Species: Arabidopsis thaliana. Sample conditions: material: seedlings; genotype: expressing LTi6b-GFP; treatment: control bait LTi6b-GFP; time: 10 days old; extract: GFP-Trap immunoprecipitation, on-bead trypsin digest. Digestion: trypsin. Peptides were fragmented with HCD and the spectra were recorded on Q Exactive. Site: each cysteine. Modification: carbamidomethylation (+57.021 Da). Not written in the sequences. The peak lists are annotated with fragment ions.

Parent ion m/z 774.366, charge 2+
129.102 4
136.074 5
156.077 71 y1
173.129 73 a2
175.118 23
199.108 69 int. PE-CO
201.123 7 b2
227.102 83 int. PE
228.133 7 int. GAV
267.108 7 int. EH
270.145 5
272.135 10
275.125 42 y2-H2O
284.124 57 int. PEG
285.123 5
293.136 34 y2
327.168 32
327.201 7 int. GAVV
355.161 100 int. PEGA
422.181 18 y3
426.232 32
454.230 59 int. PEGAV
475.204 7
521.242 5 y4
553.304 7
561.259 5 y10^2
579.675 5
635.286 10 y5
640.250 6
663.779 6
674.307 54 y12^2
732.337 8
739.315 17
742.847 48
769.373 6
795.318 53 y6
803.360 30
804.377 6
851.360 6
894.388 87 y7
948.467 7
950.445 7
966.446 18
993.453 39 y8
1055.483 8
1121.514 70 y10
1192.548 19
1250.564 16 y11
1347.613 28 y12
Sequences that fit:
1. SIPEGAVVCNVEHH 0.99
Chemical formula: C65H102N20O22S
Theoretical neutral mass: 1546.7198 Da
Share of listed intensity explained: 75%
Source protein: Large ribosomal subunit protein uL2z (RPL8A, P46286)
Position in protein: 106-119
Species: Arabidopsis thaliana